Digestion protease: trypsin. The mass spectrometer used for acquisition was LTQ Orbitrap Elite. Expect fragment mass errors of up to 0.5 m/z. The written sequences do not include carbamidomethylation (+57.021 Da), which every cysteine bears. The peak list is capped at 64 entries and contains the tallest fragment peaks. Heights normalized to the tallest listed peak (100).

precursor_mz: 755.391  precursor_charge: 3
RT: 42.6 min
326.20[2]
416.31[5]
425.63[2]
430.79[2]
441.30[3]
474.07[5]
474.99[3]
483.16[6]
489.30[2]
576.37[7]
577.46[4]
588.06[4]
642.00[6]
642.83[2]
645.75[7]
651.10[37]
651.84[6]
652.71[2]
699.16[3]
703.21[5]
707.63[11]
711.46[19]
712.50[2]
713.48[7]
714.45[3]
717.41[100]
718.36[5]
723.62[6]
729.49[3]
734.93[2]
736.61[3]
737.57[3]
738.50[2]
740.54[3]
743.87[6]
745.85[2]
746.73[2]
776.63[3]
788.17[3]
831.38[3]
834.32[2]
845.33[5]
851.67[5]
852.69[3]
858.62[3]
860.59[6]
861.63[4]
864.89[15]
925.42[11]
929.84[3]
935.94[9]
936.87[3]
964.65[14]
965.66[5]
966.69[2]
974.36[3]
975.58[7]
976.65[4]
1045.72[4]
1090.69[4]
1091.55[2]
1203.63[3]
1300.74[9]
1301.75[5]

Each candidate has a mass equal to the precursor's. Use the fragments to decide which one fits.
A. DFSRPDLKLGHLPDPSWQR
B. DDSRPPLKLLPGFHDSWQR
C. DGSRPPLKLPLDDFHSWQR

C

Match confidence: confident
Identified fragments: {"717.41": "y18^3+", "651.10": "y10^2+", "711.46": "y18-H2O^3+ or y18-NH3^3+", "964.65": "b9", "925.42": "y15^2+", "707.63": "y11^2+", "1300.74": "y10", "975.58": "y7", "713.48": "y5", "576.37": "y4", "723.62": "b7", "860.59": "y6", "1301.75": "y10 iso1", "851.67": "b8", "416.31": "b4", "965.66": "b9 iso1", "861.63": "y6 iso1", "1045.72": "b18^2+", "588.06": "b11^2+", "1090.69": "y8", "577.46": "y4 iso1", "976.65": "y7 iso1", "776.63": "b14^2+", "852.69": "b8 iso1", "1203.63": "y9", "714.45": "y5 iso1", "1091.55": "y8 iso1", "489.30": "y3"}